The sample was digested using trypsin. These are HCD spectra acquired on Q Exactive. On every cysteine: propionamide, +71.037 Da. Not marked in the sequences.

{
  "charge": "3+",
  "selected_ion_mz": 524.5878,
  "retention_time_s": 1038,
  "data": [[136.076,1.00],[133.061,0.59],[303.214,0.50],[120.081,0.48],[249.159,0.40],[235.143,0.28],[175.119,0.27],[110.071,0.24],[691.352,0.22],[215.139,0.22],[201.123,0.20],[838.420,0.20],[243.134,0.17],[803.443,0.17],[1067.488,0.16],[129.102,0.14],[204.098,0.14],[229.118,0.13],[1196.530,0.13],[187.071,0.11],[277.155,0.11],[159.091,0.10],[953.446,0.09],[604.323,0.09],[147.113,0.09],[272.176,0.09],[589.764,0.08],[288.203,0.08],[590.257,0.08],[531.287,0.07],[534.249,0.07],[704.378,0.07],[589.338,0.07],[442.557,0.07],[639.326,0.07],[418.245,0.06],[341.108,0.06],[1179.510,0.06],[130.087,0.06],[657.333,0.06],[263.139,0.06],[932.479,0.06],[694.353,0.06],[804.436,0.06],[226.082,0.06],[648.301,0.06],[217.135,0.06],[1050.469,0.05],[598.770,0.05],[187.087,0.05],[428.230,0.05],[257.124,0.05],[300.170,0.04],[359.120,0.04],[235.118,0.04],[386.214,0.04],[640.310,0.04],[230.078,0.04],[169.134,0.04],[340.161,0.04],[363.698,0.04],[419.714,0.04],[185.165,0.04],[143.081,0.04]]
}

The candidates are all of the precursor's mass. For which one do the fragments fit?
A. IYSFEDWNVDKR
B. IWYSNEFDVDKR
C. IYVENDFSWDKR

IYVENDFSWDKR, choice C.

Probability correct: 0.99
Identified fragments: 120.08 = imm. F, 136.08 = imm. Y, 159.09 = imm. W, 175.12 = y1, 201.12 = internal VE-CO, 229.12 = internal VE, 230.08 = internal ND, 235.14 = internal YV-CO, 249.16 = a2, 263.14 = internal YV, 277.16 = b2, 303.21 = y2, 341.11 = internal END-H2O, 359.12 = internal END, 418.25 = y3, 419.71 = y6 2+, 534.25 = y8 2+, 589.76 = y9-H2O 2+, 590.26 = y9-NH3 2+, 598.77 = y9 2+, 604.32 = y4, 648.30 = y10 2+, 691.35 = y5, 838.42 = y6, 953.45 = y7, 1050.47 = y8-NH3, 1067.49 = y8, 1179.51 = y9-NH3, 1196.53 = y9